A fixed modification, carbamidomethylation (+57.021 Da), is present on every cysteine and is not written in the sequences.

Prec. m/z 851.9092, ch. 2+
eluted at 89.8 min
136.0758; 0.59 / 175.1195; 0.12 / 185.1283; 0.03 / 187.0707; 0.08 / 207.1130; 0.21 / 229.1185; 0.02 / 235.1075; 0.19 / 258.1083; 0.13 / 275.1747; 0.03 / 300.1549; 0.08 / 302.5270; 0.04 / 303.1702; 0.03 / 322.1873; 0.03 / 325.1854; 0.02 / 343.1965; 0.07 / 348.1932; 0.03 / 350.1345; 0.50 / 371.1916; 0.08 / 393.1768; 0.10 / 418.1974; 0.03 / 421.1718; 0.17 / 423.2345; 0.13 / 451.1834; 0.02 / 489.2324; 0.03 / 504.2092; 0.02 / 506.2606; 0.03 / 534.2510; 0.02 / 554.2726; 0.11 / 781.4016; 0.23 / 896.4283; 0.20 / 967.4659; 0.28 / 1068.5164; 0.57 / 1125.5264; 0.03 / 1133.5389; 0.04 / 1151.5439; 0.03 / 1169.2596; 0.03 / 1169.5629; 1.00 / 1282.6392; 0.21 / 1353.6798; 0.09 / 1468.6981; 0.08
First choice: YADALTTADNIMTFR
Match confidence: 99%
Formula: C74H115N19O25S | Intensity explained: 92% | Backbone bonds with an ion: 12 of 14 | Neutral mass: 1701.804 Da | Residues whose order the peaks leave open: Y1-A2, N10-I11
Annotation:
136.0758; 0.59 <immonium Y> / 175.1195; 0.12 <y1> / 185.1283; 0.03 <int AL> / 187.0707; 0.08 <int AD> / 207.1130; 0.21 <a2> / 229.1185; 0.02 <none> / 235.1075; 0.19 <b2> / 258.1083; 0.13 <int ADA> / 275.1747; 0.03 <none> / 300.1549; 0.08 <int DAL> / 302.5270; 0.04 <none> / 303.1702; 0.03 <none> / 322.1873; 0.03 <y2> / 325.1854; 0.02 <none> / 343.1965; 0.07 <none> / 348.1932; 0.03 <none> / 350.1345; 0.50 <b3> / 371.1916; 0.08 <int ADAL> / 393.1768; 0.10 <a4> / 418.1974; 0.03 <none> / 421.1718; 0.17 <b4> / 423.2345; 0.13 <y3> / 451.1834; 0.02 <none> / 489.2324; 0.03 <none> / 504.2092; 0.02 <none> / 506.2606; 0.03 <a5> / 534.2510; 0.02 <b5> / 554.2726; 0.11 <y4> / 781.4016; 0.23 <y6> / 896.4283; 0.20 <y7> / 967.4659; 0.28 <y8> / 1068.5164; 0.57 <y9> / 1125.5264; 0.03 <none> / 1133.5389; 0.04 <none> / 1151.5439; 0.03 <y10-H2O> / 1169.2596; 0.03 <none> / 1169.5629; 1.00 <y10> / 1282.6392; 0.21 <y11> / 1353.6798; 0.09 <y12> / 1468.6981; 0.08 <y13>

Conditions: The sample was taken from Microbacterium sp. Experimental condition: strain: HG3. Protease used: trypsin. Instrument for these spectra: Q Exactive HF.